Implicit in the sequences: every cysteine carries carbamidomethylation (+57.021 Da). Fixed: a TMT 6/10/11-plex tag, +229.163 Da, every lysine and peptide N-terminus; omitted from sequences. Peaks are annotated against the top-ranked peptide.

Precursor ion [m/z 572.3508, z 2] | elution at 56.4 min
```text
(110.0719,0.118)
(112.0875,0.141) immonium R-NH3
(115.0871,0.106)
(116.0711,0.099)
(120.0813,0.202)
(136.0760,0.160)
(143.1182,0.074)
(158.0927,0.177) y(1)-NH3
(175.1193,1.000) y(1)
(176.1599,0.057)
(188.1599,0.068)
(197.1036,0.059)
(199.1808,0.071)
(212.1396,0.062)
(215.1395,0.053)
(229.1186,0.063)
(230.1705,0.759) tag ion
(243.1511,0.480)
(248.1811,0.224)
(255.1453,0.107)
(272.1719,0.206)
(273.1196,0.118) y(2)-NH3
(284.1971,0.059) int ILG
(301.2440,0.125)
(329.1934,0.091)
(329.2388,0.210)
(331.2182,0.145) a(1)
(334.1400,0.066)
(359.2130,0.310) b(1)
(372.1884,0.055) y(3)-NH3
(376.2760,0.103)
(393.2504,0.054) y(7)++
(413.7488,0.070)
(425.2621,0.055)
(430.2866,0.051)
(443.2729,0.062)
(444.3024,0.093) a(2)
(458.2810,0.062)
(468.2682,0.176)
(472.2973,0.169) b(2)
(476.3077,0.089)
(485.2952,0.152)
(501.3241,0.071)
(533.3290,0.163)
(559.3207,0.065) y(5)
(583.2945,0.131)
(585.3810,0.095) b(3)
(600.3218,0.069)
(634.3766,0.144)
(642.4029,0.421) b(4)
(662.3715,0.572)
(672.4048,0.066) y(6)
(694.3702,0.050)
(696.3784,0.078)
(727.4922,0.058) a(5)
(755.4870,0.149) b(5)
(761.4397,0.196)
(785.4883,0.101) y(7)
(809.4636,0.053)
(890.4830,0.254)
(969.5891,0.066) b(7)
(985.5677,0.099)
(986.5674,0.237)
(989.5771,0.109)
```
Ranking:
* EILGIVDR (almost certain)
Modifications: only the fixed ones
Elemental formula: C48[13C]4H91N12[15N]O15
Error: +0.7 ppm
Intensity explained: 42%
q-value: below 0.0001
Protein: FHA domain containing protein (Synpcc7942_2050, Q31LI9)
Species: Synechococcus elongatus
Precursor neutral mass: 1142.687 Da
Residues whose order the peaks leave open: V6-D7
Probable co-eluting peptide: VFGEVELIDGRPR [z=3] - y(2) 272.1719, b(2) 476.3077, y(4) 485.2952, b(3) 533.3290, y(5) 600.3218, b(4) 662.3715, b(5) 761.4397, b(6) 890.4830

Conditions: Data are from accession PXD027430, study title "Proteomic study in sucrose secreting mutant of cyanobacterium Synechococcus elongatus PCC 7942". The sample analysed here came from Synechococcus elongatus PCC 7942 = FACHB-805. Experimental condition: strain: PCC 7942. The enzyme used for digestion was trypsin. The spectra were recorded on Q Exactive HF.